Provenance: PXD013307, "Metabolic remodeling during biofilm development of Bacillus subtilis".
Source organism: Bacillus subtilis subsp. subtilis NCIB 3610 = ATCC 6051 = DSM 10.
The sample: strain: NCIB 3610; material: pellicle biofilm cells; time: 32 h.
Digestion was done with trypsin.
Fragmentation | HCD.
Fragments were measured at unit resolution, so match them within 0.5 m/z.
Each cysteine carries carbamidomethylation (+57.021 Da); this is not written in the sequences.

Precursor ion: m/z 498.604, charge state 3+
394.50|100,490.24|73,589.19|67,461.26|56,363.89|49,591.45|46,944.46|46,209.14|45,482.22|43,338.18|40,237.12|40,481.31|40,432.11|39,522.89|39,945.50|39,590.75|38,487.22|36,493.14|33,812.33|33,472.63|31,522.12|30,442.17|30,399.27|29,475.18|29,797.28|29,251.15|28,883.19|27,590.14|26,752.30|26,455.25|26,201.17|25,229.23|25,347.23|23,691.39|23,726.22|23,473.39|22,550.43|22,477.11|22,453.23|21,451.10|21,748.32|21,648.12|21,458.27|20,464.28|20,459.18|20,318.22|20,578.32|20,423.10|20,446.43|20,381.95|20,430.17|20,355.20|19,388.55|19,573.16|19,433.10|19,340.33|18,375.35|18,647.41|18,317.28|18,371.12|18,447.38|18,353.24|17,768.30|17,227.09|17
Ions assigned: 347.23 = y3 +TAR | 475.18 = y4 +Q | 589.19 = y5 +N | 726.22 = y6 +H | 363.89 = y6²⁺ | 797.28 = y7 +A | 399.27 = y7²⁺ | 944.46 = y8 +F | 472.63 = y8²⁺ | 590.75 = y10²⁺ +HV | 394.50 = y10³⁺ | 647.41 = y11²⁺ +L | 432.11 = y11³⁺ | 201.17 = b2 +LS | 451.10 = b4 +LH | 550.43 = b5 +V | 768.30 = b7 +FA | 453.23 = b8²⁺ +H | 590.14 = y5 M+1
Best candidate: LSLHVFAHNQTAR
Probability: 99%
PTMs: none | Chemical formula: C66H104N22O18 | Theoretical neutral mass: 1492.7899 Da | Cleavages seen: 9 of 12 | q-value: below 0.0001 | From protein: Uncharacterized N-acetyltransferase YycN (yycN, O32293) | Organism: Bacillus subtilis | Order not fixed by the main ion series: L1-S2, T11-R13